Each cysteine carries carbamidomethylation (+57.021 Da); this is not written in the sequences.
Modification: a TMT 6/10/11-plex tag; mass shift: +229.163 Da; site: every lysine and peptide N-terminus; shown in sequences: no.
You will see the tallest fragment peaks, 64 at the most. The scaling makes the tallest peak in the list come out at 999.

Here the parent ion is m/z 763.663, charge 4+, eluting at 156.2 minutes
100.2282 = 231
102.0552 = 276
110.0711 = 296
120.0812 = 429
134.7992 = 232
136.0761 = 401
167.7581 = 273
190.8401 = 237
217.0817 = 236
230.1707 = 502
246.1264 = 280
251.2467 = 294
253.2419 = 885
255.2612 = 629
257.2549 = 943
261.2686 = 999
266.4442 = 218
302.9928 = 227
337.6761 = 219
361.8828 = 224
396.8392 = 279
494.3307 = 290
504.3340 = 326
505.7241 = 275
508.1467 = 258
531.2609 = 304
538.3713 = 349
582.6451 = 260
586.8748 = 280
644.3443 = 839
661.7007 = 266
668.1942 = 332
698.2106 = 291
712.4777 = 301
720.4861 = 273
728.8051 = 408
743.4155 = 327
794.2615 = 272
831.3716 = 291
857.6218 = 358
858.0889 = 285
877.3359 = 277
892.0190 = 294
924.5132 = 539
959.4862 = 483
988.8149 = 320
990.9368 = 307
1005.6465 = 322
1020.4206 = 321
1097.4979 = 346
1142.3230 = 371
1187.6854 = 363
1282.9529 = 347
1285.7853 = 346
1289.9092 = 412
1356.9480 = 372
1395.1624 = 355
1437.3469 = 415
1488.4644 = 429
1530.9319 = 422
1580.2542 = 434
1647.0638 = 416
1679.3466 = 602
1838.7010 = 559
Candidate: GEDLVSEETAGKDQPLFCLQK
Conf.: strong, 90%
PTMs: only the fixed ones | Theoretical neutral mass: 3050.6203 Da | Intensity explained: 17% | Bond coverage: 6 of 20 | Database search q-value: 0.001 | Neutral mass: 3050.623 Da
Marked peaks: {"immonium E": 102.0552, "immonium F": 120.0812, "whole tag": 230.1707, "y2": 504.3340, "b3": 531.2609, "b4": 644.3443, "b5": 743.4155, "y5": 924.5132, "b7": 959.4862}

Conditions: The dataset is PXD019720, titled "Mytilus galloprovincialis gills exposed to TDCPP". Taxonomy: Mytilus galloprovincialis. Proteins were cut into peptides with trypsin. MS/MS acquired on LTQ Orbitrap Elite.